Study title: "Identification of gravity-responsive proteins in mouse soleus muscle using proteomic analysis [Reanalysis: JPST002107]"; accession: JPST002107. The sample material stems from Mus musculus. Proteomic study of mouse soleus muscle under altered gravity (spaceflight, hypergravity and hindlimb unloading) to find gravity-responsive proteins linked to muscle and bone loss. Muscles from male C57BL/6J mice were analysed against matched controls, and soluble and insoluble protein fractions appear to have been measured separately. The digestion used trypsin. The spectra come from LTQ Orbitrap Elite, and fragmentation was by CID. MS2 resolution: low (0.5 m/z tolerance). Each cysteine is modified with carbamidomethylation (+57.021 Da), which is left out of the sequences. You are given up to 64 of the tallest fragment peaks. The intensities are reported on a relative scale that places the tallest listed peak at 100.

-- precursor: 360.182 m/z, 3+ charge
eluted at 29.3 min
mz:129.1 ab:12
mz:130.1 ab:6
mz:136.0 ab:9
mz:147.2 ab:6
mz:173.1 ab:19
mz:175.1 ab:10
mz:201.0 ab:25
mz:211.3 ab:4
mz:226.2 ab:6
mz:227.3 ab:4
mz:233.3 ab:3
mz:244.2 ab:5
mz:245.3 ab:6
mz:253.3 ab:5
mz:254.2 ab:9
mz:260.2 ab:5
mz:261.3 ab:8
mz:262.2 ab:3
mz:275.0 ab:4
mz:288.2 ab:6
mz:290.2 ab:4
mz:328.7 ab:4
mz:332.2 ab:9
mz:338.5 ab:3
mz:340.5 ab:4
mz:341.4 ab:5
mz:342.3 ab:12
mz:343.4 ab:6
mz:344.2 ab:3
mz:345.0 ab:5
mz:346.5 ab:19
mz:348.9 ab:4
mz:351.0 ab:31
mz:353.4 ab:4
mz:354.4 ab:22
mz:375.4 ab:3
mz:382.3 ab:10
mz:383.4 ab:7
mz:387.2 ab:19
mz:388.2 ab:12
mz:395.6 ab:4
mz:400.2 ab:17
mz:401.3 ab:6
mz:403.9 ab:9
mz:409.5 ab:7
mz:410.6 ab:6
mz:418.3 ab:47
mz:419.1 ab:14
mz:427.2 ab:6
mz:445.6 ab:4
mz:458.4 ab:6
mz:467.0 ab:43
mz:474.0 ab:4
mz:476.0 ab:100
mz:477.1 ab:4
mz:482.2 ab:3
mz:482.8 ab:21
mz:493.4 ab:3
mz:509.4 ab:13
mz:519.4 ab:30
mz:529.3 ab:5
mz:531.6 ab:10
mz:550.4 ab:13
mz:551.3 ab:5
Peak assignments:
- a1 or y1-H2O, 129.1
- y1, 147.2
- y2, 261.3
- prec-H2O^3+, 354.4
- b4-H2O, 382.3
- b4, 400.2
- b4 M+1, 401.3
- y8^2+, 418.3
- b9^2+, 467.0
- b5, 529.3
- y5, 550.4
- y5 M+1, 551.3
Likeliest peptide: RSVGEMASNK
Posterior probability: 99%
Close rivals: none close
Mods: none
Bond coverage: 5 of 9
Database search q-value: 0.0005
Protein match: 3',5'-cyclic-AMP phosphodiesterase 4C (Pde4c, Q3UEI1)
Taxon: Mus musculus
Neutral mass: 1077.524 Da
Order not fixed by the main ion series: R1-S2, V3-G4, M6-S8